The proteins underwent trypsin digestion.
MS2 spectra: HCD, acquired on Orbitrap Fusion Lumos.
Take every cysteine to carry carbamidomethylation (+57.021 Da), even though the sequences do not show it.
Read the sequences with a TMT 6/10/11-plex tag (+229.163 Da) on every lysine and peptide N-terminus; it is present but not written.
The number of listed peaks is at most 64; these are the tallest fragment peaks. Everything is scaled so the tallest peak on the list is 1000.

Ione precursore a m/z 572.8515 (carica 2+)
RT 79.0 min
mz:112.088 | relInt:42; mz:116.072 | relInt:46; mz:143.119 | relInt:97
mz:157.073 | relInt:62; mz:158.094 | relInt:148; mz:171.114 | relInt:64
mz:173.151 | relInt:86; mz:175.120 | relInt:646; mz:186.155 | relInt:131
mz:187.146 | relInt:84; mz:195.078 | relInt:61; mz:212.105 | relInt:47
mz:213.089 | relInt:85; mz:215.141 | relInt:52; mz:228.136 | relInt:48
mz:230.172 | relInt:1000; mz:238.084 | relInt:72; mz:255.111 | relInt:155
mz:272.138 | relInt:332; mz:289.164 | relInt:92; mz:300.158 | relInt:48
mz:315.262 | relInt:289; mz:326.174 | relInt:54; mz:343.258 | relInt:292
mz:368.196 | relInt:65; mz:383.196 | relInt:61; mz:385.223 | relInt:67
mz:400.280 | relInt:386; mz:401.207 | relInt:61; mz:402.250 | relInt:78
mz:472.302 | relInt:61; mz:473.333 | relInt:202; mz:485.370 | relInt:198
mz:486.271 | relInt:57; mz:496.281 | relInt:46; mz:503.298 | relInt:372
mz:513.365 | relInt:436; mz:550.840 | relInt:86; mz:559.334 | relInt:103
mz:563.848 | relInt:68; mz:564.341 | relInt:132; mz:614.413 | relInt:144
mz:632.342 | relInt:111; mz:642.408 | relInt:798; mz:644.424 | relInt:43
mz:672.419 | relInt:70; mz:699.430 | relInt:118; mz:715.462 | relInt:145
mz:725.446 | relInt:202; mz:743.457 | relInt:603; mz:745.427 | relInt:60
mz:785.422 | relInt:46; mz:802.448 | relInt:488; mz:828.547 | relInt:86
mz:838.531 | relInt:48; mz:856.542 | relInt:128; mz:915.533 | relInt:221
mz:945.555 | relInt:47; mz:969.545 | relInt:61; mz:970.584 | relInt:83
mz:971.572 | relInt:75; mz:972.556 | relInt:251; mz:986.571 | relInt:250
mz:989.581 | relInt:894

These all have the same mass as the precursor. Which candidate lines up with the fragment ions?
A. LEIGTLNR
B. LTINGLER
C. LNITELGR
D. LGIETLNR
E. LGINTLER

D

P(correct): 99%
Annotation: 112.088 Imm-R-NH3; 143.119 internal GI-CO; 158.094 y1-NH3; 171.114 internal GI; 175.120 y1; 187.146 internal TL-CO; 215.141 internal TL; 228.136 internal LN; 230.172 intact tag; 272.138 y2-NH3; 289.164 y2; 300.158 internal GIE; 315.262 a1; 343.258 b1; 385.223 y3-NH3; 400.280 b2; 401.207 internal GIET; 402.250 y3; 485.370 a3; 486.271 y4-NH3; 503.298 y4; 513.365 b3; 563.848 p-H2O²⁺; 564.341 p-NH3²⁺; 614.413 a4; 632.342 y5; 642.408 b4; 715.462 a5; 725.446 b5-H2O; 743.457 b5; 745.427 y6; 785.422 y7-NH3; 802.448 y7; 828.547 a6; 838.531 b6-H2O; 856.542 b6; 970.584 b7